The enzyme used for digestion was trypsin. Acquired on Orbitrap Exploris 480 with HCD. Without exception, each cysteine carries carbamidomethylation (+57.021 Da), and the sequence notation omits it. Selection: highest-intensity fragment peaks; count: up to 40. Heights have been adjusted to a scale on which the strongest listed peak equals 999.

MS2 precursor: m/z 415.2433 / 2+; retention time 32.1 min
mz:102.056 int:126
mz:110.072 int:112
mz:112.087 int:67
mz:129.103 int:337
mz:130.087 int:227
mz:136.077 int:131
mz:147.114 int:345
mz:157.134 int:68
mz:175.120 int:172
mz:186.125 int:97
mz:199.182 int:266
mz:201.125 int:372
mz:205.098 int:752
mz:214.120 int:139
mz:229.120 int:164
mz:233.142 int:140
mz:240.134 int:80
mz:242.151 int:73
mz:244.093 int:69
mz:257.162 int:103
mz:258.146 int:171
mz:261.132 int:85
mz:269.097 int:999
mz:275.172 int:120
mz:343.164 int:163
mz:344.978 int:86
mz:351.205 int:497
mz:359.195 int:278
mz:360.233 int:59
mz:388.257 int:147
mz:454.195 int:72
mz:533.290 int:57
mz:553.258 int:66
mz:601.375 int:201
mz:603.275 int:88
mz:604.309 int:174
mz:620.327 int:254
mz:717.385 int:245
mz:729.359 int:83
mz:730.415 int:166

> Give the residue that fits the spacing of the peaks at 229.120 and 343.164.
A residue mass of 114.043, that of asparagine (N), matches the observed gap of 114.044.

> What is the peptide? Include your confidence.
- VENVIQK (confidence 0.99)

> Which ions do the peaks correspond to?
- y1, 147.114
- y2, 275.172
- y3, 388.257
- y5, 601.375
- y6, 730.415
- b2, 229.120
- b3, 343.164
- y1-H2O, 129.103
- y1-NH3, 130.087
- y2-H2O, 257.162
- y2-NH3, 258.146
- a2, 201.125
- imm E, 102.056

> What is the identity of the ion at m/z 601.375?
The annotation at m/z 601.375 is y5, which stands for the last 5 residues (NVIQK), charge 1+.

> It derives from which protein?
Phosphatidylinositol transfer protein N-terminal domain-containing protein (A0A8R1WIL8), residues 210 to 216.